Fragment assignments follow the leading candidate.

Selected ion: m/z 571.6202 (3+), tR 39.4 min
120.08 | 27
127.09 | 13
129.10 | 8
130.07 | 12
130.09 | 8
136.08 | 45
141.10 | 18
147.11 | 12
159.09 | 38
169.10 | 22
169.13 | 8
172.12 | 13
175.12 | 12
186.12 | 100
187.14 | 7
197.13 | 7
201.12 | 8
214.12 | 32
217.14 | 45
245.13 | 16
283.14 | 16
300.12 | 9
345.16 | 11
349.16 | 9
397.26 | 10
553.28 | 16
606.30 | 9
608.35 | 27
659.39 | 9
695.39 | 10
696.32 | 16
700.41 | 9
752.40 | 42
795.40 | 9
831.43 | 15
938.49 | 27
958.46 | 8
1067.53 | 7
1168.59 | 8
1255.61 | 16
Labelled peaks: y1 147.11, y3 397.26, y5 608.35, y6 695.39, y7 752.40, y8 938.49, y9 1067.53, y10 1168.59, y11 1255.61, b2 214.12, b3 345.16, y1-18 129.10, y1-17 130.09, a2 186.12, int. IS 201.12, int. MI-28 217.14, int. MI 245.13, int. PNH 349.16, immonium W 159.09
Candidates, best first:
* NVMISTEWGSPNHIK [secure]
PTMs: none
Molecular formula: C75H117N21O23S
Monoisotopic mass: 1711.8352 Da
Precursor error: +2.1 ppm
Share of listed intensity explained: 59%
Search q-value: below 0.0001
Neutral mass: 1711.839 Da

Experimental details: The proteins had been digested by trypsin. Fragmentation mode: HCD.